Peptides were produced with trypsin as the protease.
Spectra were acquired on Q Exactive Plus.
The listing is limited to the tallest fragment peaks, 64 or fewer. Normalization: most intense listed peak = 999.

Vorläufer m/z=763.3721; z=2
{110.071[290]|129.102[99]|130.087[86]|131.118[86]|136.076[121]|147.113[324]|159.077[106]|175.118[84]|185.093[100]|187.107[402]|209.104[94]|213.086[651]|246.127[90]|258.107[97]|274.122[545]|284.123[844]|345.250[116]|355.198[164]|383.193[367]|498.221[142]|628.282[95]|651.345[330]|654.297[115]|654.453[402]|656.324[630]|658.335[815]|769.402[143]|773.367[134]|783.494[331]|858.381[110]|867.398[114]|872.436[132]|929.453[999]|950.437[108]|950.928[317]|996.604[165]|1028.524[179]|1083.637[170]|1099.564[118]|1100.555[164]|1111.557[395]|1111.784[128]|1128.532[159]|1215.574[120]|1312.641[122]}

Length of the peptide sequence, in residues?
It has 15 residues.

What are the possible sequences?
DVPDAVGVDPDDLAK
P(correct): 99%

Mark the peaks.
y1-H2O: 129.10
y1-NH3: 130.09
y1: 147.11
a2: 187.11
internal PDA: 284.12
internal VPDA: 383.19
b5: 498.22
y13^2: 656.32
y6: 658.34
y7: 773.37
y8: 872.44
y9: 929.45
y10: 1028.52
y11: 1099.56

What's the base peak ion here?
m/z 929.453 corresponds to y9, i.e. the last 9 residues (GVDPDDLAK), charge 1+.

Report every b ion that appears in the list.
b5.